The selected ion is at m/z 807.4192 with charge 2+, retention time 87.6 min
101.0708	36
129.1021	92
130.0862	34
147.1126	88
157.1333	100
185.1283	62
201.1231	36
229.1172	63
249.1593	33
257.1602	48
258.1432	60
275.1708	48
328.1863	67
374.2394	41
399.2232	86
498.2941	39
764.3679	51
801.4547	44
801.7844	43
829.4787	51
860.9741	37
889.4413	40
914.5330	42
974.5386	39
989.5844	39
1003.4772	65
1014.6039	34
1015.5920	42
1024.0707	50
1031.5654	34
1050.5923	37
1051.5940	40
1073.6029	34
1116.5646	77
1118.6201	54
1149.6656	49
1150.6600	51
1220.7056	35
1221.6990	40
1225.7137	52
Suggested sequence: DLVAVINGINSNDAAK (90%)
PTMs: none | Mass error: -11.3 ppm | Explained intensity: 34% | Order taken from the database: D1-L2, G8-A15
Explained peaks: 129.10 is y1-H2O, 130.09 is y1-NH3, 147.11 is y1, 201.12 is a2, 229.12 is b2, 328.19 is b3, 399.22 is b4, 498.29 is b5, 889.44 is y9, 1003.48 is y10, 1116.56 is y11

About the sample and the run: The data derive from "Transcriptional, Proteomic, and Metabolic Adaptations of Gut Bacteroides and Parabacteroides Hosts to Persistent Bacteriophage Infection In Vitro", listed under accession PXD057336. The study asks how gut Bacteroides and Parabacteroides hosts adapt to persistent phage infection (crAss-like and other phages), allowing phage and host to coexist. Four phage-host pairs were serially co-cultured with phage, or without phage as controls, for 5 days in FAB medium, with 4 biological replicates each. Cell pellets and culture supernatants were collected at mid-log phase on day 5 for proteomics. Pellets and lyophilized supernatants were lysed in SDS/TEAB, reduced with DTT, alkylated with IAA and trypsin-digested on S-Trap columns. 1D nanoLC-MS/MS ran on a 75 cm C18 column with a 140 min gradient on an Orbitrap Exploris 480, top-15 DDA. The proteins underwent trypsin digestion. Instrument: Orbitrap Exploris 480; fragmentation: HCD.